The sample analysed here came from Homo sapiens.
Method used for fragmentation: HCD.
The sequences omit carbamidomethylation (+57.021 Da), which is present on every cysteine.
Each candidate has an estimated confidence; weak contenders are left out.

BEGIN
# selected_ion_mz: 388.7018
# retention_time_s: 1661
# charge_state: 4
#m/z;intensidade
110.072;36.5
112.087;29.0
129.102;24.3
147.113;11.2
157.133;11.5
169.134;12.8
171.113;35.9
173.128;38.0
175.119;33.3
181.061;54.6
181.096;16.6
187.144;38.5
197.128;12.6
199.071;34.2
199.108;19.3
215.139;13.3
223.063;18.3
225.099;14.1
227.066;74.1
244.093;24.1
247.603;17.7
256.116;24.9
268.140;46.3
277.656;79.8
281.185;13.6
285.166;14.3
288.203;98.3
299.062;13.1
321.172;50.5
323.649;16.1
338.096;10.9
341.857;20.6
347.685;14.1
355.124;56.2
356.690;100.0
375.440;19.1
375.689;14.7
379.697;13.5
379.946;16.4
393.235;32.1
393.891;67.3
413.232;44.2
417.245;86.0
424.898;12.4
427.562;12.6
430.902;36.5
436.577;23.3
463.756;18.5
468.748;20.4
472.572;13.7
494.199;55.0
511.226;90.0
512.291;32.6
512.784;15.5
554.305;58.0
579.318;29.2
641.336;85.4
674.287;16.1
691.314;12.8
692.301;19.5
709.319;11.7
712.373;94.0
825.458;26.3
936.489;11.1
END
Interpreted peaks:
y1 +R	175.119
y2 +L	288.203
y3 +E	417.245
y4 +H	554.305
y4^2	277.656
y5 +S	641.336
y5^2	321.172
y6 +A	712.373
y6^2	356.690
y7 +I	825.458
y7^2	413.232
y8^2 +T	463.756
y9^3 +P	341.857
y10^3 +R	393.891
y11^3 +Q	436.577
y6-H2O^2	347.685
b2-H2O	227.066
b3-H2O	355.124
b4-H2O	511.226
b4-H2O^2	256.116
b6-H2O	709.319
int. PT-CO	171.113
int. PT-H2O	181.096
int. TI-CO	187.144
int. TI-H2O	197.128
int. PT	199.108
int. TI	215.139
int. SH	225.099
int. DQ	244.093
int. QR	285.166
Imm-H	110.072
Imm-R-NH3	112.087
Possible peptides:
#1 EDQRPTIASHELR - 99%
Modified residues: none
Formula: C64H106N22O23
Precursor error: -1.3 ppm
Matched intensity: 67%
Backbone bonds with an ion: 11 of 12
Source protein: Regulator of G-protein signaling 20 (RGS20, O76081)
Protein positions: 227-239
Measured neutral mass: 1550.778 Da
Order not fixed by the main ion series: E1-D2